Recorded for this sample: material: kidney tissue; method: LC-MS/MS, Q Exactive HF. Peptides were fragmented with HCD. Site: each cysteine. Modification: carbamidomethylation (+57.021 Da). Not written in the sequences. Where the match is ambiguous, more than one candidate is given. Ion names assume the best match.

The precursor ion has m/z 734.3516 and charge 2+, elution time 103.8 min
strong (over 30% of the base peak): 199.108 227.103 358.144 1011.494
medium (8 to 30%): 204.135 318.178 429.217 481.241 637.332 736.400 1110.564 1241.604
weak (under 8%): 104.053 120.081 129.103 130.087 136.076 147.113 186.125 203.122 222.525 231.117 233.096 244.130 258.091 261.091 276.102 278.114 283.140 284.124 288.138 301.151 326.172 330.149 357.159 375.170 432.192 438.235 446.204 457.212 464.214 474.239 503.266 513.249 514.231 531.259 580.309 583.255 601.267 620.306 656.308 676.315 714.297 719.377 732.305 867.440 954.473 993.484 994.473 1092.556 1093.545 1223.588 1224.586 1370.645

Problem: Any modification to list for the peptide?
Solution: No, there is none to report.

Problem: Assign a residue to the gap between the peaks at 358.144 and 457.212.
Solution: Here the gap is 99.068, a match for valine (V) with its residue mass of 99.068.

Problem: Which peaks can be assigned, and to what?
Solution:
- 227.103: b2
- 358.144: b3
- 199.108: a2
- 1011.494: y10
- 481.241: y4
- 637.332: y6
- 318.178: y3
- 1110.564: y11
- 736.400: y7
- 204.135: y2
- 1241.604: y12
- 429.217: a4
- 464.214: y4-NH3
- 457.212: b4
- 301.151: y3-NH3
- 954.473: y9
- 203.122: int MV-CO
- 867.440: y8
- 580.309: y5
- 136.076: Y immonium
- 375.170: int MVGS
- 129.103: y1-H2O
- 994.473: y10-NH3
- 261.091: int EM
- 1370.645: y13
- 104.053: M immonium
- 620.306: y6-NH3
- 147.113: y1
- 244.130: int VGS
- 330.149: a3
- 231.117: int MV
- 278.114: int YN
- 601.267: b6
- 993.484: y10-H2O
- 233.096: int EM-CO
- 583.255: b6-H2O
- 719.377: y7-NH3
- 732.305: b7
- 714.297: b7-H2O
- 276.102: int GSM
- 514.231: b5
- 1224.586: y12-NH3
- 1093.545: y11-NH3
- 186.125: y2-H2O
- 130.087: y1-NH3
- 288.138: int MVG
- 1092.556: y11-H2O
- 258.091: int GSM-H2O
- 1223.588: y12-H2O

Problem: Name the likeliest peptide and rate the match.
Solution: PEMVGSMVGVYNGK
Confidence in the match: 99%